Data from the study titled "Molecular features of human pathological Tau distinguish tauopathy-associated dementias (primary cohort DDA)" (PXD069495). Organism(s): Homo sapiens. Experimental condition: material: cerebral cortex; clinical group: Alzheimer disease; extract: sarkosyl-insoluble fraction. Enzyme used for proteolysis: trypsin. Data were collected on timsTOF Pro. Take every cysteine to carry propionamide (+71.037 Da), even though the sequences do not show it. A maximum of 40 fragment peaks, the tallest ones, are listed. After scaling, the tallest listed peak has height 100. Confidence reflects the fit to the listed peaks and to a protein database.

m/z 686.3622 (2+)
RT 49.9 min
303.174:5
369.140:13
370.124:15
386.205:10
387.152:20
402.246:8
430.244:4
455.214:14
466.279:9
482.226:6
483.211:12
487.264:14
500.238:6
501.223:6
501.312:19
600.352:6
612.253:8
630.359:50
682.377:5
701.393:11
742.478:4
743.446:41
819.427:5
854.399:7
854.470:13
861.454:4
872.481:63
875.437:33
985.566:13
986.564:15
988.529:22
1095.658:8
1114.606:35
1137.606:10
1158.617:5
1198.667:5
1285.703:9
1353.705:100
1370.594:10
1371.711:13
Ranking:
1. QEEIEIEVVQR [secure]
Mods: none; Formula: C58H98N16O22; Calculated monoisotopic mass: 1370.7042 Da; Precursor error: +4.1 ppm; Share of listed intensity explained: 54%; Bonds covered: 8 of 10; Taxon: Homo sapiens
Assignments: y(2) at 303.174, b(3)-H2O at 369.140, b(3)-NH3 at 370.124, b(3) at 387.152, y(3) at 402.246, b(4)-H2O at 482.226, b(4)-NH3 at 483.211, b(4) at 500.238, y(4) at 501.312, b(5)-NH3 at 612.253, y(5) at 630.359, y(6) at 743.446, y(7)-H2O at 854.470, y(7) at 872.481, y(8) at 985.566, y(8) isotope at 986.564, y(9) at 1114.606, prec at 1371.711